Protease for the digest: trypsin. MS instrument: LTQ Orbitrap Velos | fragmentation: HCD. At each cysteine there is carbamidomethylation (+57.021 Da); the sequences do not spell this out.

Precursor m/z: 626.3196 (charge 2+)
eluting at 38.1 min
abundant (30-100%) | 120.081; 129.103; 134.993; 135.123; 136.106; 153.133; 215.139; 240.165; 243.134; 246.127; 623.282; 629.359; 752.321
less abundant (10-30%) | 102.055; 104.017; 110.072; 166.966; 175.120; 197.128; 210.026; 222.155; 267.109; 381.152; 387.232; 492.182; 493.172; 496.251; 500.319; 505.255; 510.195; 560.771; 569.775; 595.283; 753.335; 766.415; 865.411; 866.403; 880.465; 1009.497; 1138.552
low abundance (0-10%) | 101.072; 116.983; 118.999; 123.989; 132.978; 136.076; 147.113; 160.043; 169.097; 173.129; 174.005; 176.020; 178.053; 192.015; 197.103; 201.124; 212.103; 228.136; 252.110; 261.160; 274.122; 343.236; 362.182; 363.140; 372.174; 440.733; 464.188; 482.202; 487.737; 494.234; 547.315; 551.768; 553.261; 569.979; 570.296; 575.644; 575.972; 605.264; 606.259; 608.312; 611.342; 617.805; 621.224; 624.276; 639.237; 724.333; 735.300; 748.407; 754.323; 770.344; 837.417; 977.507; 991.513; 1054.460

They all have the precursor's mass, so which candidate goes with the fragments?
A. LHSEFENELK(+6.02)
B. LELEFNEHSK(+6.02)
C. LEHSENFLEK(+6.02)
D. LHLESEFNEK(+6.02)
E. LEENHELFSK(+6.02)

E. Matched fragment ions of the b and y series: 4 for A, 7 for B, 6 for C, 3 for D and 17 for E.

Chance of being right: 0.99
Peak assignments: 215.139 a2 | 240.165 y2 | 135.123 y1-H2O | 243.134 b2 | 153.133 y1 | 752.321 b6 | 120.081 imm F | 136.106 y1-NH3 | 629.359 y5 | 623.282 b5 | 1009.497 y8 | 110.072 imm H | 560.771 y9-H2O²⁺ | 496.251 y8-H2O²⁺ | 500.319 y4 | 865.411 b7 | 222.155 y2-H2O | 387.232 y3 | 880.465 y7 | 381.152 internal-ENH | 766.415 y6 | 102.055 imm E | 505.255 y8²⁺ | 267.109 internal-HE | 510.195 internal-EENH | 569.775 y9²⁺ | 595.283 a5 | 1138.552 y9 | 991.513 y8-H2O | 606.259 b5-NH3 | 735.300 b6-NH3 | 617.805 p-NH3²⁺ | 611.342 y5-H2O | 605.264 b5-H2O | 372.174 b3 | 494.234 internal-NHEL | 440.733 y7²⁺ | 748.407 y6-H2O | 252.110 internal-NH | 363.140 internal-ENH-H2O | 261.160 internal-LF